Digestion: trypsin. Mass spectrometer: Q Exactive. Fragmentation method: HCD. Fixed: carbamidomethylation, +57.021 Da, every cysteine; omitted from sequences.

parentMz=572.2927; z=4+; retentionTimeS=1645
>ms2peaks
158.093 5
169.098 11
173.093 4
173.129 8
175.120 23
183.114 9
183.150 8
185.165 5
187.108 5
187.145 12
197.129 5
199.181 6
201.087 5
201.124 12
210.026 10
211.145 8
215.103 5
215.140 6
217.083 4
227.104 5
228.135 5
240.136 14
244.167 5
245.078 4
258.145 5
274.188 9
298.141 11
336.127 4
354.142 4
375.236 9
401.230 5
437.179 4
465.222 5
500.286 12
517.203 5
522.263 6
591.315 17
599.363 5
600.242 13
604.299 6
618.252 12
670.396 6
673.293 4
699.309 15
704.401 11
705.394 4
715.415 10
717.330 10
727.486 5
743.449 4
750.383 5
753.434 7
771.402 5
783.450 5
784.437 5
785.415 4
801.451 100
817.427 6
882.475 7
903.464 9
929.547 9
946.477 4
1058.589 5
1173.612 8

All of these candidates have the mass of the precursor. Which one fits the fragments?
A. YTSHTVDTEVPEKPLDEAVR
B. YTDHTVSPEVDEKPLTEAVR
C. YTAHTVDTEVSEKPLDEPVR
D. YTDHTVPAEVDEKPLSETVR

It is D, YTDHTVPAEVDEKPLSETVR. The matched b and y ions number 2 for A, 6 for B, 3 for C and 14 for D.

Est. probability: 0.99
Peaks accounted for:
m/z 175.120: y1 +R
m/z 274.188: y2 +V
m/z 375.236: y3 +T
m/z 591.315: y5 +SE
m/z 704.401: y6 +L
m/z 801.451: y7 +P
m/z 401.230: y7++
m/z 929.547: y8 +K
m/z 1058.589: y9 +E
m/z 1173.612: y10 +D
m/z 785.415: y14++
m/z 517.203: b4
m/z 618.252: b5 +T
m/z 717.330: b6 +V
m/z 158.093: y1-NH3
m/z 783.450: y7-H2O
m/z 600.242: b5-H2O
m/z 699.309: b6-H2O
m/z 169.098: int PA
m/z 173.093: int AE-CO
m/z 173.129: int TV-CO
m/z 183.114: int TV-H2O
m/z 183.150: int PL-CO
m/z 187.108: int VD-CO
m/z 197.129: int VP
m/z 201.087: int AE
m/z 201.124: int TV
m/z 211.145: int PL
m/z 215.103: int VD
m/z 217.083: int TD
m/z 240.136: int EK-H2O
m/z 245.078: int DE
m/z 258.145: int EK
m/z 298.141: int PAE
m/z 354.142: int TDH